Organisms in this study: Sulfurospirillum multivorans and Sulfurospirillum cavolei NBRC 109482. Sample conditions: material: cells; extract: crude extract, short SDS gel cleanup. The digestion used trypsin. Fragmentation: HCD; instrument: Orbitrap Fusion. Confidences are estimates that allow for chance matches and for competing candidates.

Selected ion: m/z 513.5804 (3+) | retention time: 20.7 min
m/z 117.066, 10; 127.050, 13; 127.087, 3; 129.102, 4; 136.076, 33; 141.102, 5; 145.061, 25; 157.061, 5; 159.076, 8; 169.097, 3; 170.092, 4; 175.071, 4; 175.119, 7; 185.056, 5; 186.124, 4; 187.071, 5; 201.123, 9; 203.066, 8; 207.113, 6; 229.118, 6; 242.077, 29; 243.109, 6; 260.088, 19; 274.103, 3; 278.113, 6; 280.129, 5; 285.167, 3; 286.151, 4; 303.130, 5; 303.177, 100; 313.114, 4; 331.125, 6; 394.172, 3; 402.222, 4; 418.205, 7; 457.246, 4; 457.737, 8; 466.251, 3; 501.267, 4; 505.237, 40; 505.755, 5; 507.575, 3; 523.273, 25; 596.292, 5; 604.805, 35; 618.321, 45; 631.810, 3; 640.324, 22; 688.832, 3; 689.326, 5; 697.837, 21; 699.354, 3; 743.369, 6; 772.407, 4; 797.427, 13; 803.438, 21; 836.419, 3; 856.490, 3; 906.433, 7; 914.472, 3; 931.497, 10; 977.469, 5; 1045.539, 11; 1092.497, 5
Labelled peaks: y1 175.12, y2 303.18, y3 418.21, y4 505.24, y5 618.32, y6 803.44, y6++ 402.22, y7 931.50, y7++ 466.25, y8 1045.54, y8++ 523.27, y9++ 604.81, y10++ 640.32, y11++ 697.84, b2 145.06, b3 260.09, b4 331.13, y2-H2O 285.17, y2-NH3 286.15, y7-NH3 914.47, y7-H2O++ 457.25, y7-NH3++ 457.74, y9-NH3++ 596.29, y10-NH3++ 631.81, y11-H2O++ 688.83, y11-NH3++ 689.33, b2-H2O 127.05, b3-H2O 242.08, b4-H2O 313.11, a2 117.07, a4 303.13, prec-H2O+++ 507.58, int DA-CO 159.08, int SD-CO 175.07, int SD-H2O 185.06, int DA 187.07, int LS 201.12, int SD 203.07, int NQ 243.11, int SDA 274.10, int YN 278.11, int K(+57.02)LSD 501.27, Imm-Y 136.08
Interpretation: GSDAYNQK(+57.02)LSDQR
Est. probability: 90%
Mods: carbamidomethylation on K8
Chemical formula: C62H99N21O25
Explained intensity: 85%
Bond coverage: 11 of 12
Source protein: Outer membrane peptidoglycan-binding protein (SMUL_2633, A0AA86ANZ5)
Residues: 274-286
Residues the ladder does not order: G1-S2